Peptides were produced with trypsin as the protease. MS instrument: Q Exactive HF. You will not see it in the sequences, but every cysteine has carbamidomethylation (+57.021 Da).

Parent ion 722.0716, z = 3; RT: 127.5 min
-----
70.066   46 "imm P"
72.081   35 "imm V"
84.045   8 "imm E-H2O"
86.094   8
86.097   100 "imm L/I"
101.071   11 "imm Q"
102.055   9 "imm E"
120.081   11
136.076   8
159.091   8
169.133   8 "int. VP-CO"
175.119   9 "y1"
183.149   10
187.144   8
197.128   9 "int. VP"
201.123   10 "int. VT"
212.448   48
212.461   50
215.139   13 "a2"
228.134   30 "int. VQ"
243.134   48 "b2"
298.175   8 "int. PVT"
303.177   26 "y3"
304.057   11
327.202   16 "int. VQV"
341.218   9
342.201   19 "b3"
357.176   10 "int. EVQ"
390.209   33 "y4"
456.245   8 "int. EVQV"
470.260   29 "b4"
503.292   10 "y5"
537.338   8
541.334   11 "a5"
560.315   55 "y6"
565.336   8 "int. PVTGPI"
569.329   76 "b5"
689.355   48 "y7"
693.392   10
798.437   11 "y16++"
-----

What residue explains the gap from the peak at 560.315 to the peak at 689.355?
The spacing of 129.040 matches glutamate (E), whose residue mass is 129.043.

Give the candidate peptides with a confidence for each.
LEVQVPVTGPIQTLEGLSGAR
Match confidence: high, 99%
Could also be: n/a

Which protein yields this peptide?
ATP phosphoribosyltransferase (CNAG_01021, J9VNW4), residues 152 to 172.